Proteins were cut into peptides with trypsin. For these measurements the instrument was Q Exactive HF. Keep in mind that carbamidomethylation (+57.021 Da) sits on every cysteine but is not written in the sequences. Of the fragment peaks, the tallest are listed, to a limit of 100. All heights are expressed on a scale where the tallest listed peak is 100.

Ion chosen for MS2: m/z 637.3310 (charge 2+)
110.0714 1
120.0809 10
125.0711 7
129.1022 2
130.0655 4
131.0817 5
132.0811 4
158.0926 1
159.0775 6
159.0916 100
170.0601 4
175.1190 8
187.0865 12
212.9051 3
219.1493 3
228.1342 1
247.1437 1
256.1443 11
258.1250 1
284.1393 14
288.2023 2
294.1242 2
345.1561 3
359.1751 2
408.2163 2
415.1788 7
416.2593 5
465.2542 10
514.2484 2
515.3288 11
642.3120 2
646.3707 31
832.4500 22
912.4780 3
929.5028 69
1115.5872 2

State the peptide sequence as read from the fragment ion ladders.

The precursor at m/z 637.3310 with charge 2+ has a neutral mass of 1272.647 Da.

From the C-terminus, the y series, with water plus one proton (19.018) as its origin:
y1 175.1190: +156.1012 = R
y2 288.2023: +113.0833 = L/I
y3 416.2593: +128.0570 = Q
y4 515.3288: +99.0695 = V
y5 646.3707: +131.0419 = M
y6 832.4500: +186.0793 = W
y7 929.5028: +97.0528 = P
y8 1115.5872: +186.0844 = W
From the final y ion to the full peptide (MH+): 158.07 = a gap consistent with A + S, or G + T

The b series goes from the N-terminus, and its starting value is a proton (1.007):
b2 159.0775: +158.0702 = a gap consistent with A + S, or G + T
b3 345.1561: +186.0786 = W

Putting the steps together: (158.0702 Da)WPWMVQLR. This is not a full sequence. Read L as L or I.

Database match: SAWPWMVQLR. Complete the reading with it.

158.0702: SA, 158.069 by calculation
The peptide's calculated mass is 1272.644 Da.

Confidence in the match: 0.99
Assignments:
- a2, 131.0817
- y1-NH3, 158.0926
- b2, 159.0775
- Imm-W, 159.0916
- y1, 175.1190
- int(VQ), 228.1342
- int(WP-CO), 256.1443
- int(AW), 258.1250
- int(WP), 284.1393
- y2, 288.2023
- b3, 345.1561
- int(MVQ), 359.1751
- y6-NH3++, 408.2163
- int(PWM), 415.1788
- y3, 416.2593
- y7++, 465.2542
- int(PWMV), 514.2484
- y4, 515.3288
- y5, 646.3707
- y6, 832.4500
- y7-NH3, 912.4780
- y7, 929.5028
- y8, 1115.5872